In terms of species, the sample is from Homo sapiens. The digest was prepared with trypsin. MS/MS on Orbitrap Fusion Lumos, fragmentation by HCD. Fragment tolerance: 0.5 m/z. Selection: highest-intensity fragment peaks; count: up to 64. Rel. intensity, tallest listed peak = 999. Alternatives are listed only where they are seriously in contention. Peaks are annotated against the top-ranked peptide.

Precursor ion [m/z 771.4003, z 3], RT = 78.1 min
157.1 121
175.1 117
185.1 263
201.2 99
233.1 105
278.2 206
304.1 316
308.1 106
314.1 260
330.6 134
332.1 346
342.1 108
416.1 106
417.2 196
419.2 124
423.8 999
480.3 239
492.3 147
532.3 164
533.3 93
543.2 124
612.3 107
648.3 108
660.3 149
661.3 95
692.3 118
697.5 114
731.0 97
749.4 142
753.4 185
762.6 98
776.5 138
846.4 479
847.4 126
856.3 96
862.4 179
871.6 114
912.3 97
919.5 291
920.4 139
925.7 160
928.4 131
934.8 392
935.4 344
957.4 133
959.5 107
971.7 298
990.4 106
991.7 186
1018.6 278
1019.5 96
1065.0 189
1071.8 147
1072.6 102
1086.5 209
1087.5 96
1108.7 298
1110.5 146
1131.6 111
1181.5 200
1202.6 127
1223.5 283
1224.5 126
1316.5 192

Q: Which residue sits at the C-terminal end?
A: Arginine (R).

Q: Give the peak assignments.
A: 175.1: y1 +R; 304.1: y2 +E; 419.2: y3 +D; 532.3: y4 +L; 660.3: y5 +K; 846.4: y7 +GE; 423.8: y7^2; 959.5: y8 +I; 480.3: y8^2; 1110.5: y9 +C[Trioxidation]; 1181.5: y10 +A; 697.5: y12^2 +VI; 1071.8: y20^2; 308.1: b3 +VAH; 492.3: b5 +AL; 692.3: b7 +AE; 749.4: b8 +G; 862.4: b9 +L; 919.5: b10 +G; 1018.6: b11 +V; 1131.6: b12 +I; 1202.6: b13 +A; 762.6: b16^2 +C[Trioxidation]IG; 157.1: y1-H2O; 753.4: b16-H2O^2; 847.4: y7+i; 920.4: b10+i; 1019.5: b11+i

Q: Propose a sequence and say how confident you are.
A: VAHALAEGLGVIAC[Trioxidation]IGEKLDER [strong]